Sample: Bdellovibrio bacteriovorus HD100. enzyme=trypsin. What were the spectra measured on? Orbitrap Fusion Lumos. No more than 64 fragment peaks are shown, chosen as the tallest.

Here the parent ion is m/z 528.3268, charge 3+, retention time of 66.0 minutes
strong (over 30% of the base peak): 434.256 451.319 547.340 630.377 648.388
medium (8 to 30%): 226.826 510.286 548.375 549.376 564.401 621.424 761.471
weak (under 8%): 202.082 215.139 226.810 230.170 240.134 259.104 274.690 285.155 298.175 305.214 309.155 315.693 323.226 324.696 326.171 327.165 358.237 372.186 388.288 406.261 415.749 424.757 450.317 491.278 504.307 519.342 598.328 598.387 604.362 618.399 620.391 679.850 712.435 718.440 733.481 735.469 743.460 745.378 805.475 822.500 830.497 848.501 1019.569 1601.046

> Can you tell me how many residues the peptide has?
The peptide has 9 residues.

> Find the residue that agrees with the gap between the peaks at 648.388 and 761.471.
With a residue mass of 113.084, leucine or isoleucine (L/I) matches the gap of 113.083.

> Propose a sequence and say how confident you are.
#1 [+304.2071]-EITLSNGLK[+304.2071] 0.99

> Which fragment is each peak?
451.32 y1, 648.39 b3, 547.34 b2, 630.38 b3-18, 434.26 b1, 621.42 y3, 761.47 b4, 564.40 y2, 305.21 tag ion, 848.50 b5, 1019.57 b7, 830.50 b5-18, 805.48 y5-17, 259.10 internal SNG, 743.46 b4-18, 519.34 a2, 735.47 y4, 718.44 y4-17, 822.50 y5, 733.48 a4, 215.14 internal IT, 202.08 internal SN, 620.39 a3, 285.16 internal NGL, 372.19 internal LSNG, 406.26 a1

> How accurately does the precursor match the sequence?
From the calculated m/z, 528.3268, an error of -0.1 ppm follows.

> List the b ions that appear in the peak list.
b1, b2, b3, b4, b5 and b7.

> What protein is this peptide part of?
Peptidase, M16 family (Bd1078, Q6MNZ4), residues 51 to 59.

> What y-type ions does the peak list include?
y1, y2, y3, y4 and y5.